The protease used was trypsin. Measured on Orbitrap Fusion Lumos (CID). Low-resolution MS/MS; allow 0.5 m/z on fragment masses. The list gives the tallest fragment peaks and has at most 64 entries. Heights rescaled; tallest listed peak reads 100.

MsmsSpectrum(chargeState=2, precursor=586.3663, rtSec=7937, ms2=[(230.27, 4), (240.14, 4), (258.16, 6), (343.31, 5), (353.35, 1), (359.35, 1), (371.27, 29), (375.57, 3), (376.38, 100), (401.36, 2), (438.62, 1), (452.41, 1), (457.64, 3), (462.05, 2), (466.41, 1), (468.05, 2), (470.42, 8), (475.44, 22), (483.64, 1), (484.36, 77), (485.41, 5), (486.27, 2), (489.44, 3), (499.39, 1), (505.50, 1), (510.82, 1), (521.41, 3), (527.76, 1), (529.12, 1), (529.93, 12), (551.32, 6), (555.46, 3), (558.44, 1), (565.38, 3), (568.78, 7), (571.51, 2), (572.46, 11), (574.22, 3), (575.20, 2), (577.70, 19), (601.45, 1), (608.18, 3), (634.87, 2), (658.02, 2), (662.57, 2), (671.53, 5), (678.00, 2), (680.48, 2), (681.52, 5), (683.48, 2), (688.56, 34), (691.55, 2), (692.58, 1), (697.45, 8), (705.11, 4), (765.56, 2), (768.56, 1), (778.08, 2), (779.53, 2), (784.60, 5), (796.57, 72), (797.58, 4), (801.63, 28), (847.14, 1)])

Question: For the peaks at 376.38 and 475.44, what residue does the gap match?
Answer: The observed gap, 99.06, agrees with the residue mass of valine (V), 99.07.

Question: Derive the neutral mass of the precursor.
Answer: 1170.718 Da, i.e. (m/z − 1.00728) × 2.

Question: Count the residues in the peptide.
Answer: Peptide length = 9 residues.

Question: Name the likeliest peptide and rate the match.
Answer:
- [+42.0106]-ASGILVNVK[+229.1629] (0.99)

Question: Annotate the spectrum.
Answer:
m/z 376.38: y1
m/z 475.44: y2
m/z 688.56: y4
m/z 801.63: y5
m/z 401.36: y5++
m/z 529.93: y8++
m/z 258.16: b3
m/z 371.27: b4
m/z 484.36: b5
m/z 697.45: b7
m/z 796.57: b8
m/z 571.51: y3-H2O
m/z 572.46: y3-NH3
m/z 671.53: y4-NH3
m/z 784.60: y5-NH3
m/z 240.14: b3-H2O
m/z 565.38: b6-H2O
m/z 779.53: b8-NH3
m/z 230.27: a3
m/z 343.31: a4
m/z 555.46: a6
m/z 577.70: precursor-H2O++
m/z 485.41: b5 iso1
m/z 797.58: b8 iso1

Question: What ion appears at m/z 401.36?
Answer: You are looking at y5++ at m/z 401.36, which corresponds to the last 5 residues (LVNVK), charge 2+.